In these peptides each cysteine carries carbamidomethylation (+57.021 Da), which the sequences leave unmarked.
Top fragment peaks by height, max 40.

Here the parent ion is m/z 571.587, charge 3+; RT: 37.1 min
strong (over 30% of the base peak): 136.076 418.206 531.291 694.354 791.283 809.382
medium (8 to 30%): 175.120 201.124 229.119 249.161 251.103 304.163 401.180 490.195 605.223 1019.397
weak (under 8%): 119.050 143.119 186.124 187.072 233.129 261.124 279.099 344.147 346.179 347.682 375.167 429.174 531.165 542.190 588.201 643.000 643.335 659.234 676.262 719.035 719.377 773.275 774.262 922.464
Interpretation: PYNDDADIDYINER (confidence 99%)
PTMs: none
Chemical formula: C73H105N19O29
Calculated monoisotopic mass: 1711.7326 Da
Backbone bonds with an ion: 12 of 13
Source protein: Pre-mRNA-splicing factor SYF2 (SYF2, O95926)
Organism: Homo sapiens
Order not shown by the fragments: P1-Y2
Annotated peaks: 136.076 Imm-Y | 175.120 y(1)+ | 187.072 internal-DA | 201.124 internal-DI-CO | 229.119 internal-DI | 233.129 a(2)+ | 251.103 internal-DY-CO | 261.124 b(2)+ | 279.099 internal-DY | 304.163 y(2)+ | 344.147 internal-DID | 347.682 y(5)++ | 375.167 b(3)+ | 401.180 y(3)-NH3+ | 418.206 y(3)+ | 490.195 b(4)+ | 531.291 y(4)+ | 588.201 b(5)-NH3+ | 605.223 b(5)+ | 659.234 b(6)-NH3+ | 676.262 b(6)+ | 694.354 y(5)+ | 773.275 b(7)-H2O+ | 774.262 b(7)-NH3+ | 791.283 b(7)+ | 809.382 y(6)+ | 922.464 y(7)+ | 1019.397 b(9)+

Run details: The analysed material came from Homo sapiens. Peptides were generated by digestion with trypsin. Tandem mass spectra were obtained by HCD.